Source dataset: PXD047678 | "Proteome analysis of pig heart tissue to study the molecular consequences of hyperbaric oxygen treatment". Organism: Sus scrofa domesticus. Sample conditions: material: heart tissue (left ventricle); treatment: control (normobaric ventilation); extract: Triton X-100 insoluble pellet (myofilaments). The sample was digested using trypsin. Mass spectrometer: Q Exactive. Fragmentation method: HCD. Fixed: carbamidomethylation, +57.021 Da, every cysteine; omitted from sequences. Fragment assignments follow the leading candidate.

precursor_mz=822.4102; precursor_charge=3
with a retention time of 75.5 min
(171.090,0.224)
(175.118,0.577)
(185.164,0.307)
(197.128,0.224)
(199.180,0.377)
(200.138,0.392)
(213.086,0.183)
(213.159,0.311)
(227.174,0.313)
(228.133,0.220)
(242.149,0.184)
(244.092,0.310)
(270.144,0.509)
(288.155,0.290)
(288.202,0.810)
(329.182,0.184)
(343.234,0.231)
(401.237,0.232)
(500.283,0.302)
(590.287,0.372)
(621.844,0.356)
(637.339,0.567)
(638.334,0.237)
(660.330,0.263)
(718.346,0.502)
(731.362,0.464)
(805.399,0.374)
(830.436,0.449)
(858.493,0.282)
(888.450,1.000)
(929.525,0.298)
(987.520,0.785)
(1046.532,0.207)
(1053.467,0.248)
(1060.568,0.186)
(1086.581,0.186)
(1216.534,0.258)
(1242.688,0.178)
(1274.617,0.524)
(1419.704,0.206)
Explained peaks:
175.118,y1
199.180,a2
227.174,b2
242.149,internal-AAV
244.092,internal-GDA
329.182,internal-AAVS
590.287,y5
718.346,y6
888.450,y8
987.520,y9
1086.581,y10
Leading candidate: LLGDAAVSFTENCVVGIQANTER isolated at M+1
Reliability: 90%
Mods: only the fixed ones
Molecular formula: C104H170N30O37S
Theoretical neutral mass: 2463.2064 Da
Explained intensity: 34%
Observed mass: 2464.209 Da (M+1 peak)
Residues whose order the peaks leave open: G3-C13, G16-I17, A19-E22